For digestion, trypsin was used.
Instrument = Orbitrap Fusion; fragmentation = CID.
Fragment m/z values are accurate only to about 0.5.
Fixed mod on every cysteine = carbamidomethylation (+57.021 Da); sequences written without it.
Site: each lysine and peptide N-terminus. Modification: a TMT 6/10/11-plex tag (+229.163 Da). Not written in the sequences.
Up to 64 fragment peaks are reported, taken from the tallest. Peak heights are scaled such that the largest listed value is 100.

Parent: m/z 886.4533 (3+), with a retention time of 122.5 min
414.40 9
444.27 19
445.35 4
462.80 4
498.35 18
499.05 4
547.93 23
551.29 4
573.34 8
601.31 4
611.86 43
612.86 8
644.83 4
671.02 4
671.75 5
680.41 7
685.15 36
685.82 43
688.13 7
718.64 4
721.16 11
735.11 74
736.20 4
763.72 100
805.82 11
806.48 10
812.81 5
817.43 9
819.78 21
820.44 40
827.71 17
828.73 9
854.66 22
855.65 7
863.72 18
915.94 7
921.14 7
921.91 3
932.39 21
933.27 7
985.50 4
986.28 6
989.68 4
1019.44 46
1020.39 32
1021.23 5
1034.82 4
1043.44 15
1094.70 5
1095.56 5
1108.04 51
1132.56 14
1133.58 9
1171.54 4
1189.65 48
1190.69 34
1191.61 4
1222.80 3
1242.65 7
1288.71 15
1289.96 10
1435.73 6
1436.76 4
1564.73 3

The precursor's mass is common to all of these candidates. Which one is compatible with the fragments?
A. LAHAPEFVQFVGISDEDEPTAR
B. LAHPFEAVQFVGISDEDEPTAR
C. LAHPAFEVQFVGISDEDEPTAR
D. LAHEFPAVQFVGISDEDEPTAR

D
A count of matched b and y ions gives 28 for A, 29 for B, 28 for C and 33 for D.

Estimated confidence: 99%
Peak identities: 763.72 -> b12^2; 735.11 -> b11^2; 1108.04 -> b18^2; 1189.65 -> y11; 1019.44 -> y9; 611.86 -> b9^2; 685.82 -> b10^2; 820.44 -> b13^2; 1190.69 -> y11+i; 1020.39 -> y9+i; 547.93 -> b8^2; 854.66 -> b14-18^2; 932.39 -> y8; 444.27 -> y4; 863.72 -> b14^2; 498.35 -> b7^2; 1043.44 -> b17^2; 1288.71 -> y12; 1132.56 -> y10; 1133.58 -> y10+i; 817.43 -> y7; 414.40 -> b2 or b5^2; 573.34 -> y5; 921.14 -> b15^2; 933.27 -> y8+i; 915.94 -> y17^2; 680.41 -> b4; 1435.73 -> y13; 1094.70 -> b8; 551.29 -> b3; 989.68 -> y18^2; 462.80 -> b6^2; 1436.76 -> y13+i; 718.64 -> y13^2; 445.35 -> y4+i; 644.83 -> y12^2; 1171.54 -> y11-18; 985.50 -> b16^2; 1222.80 -> b9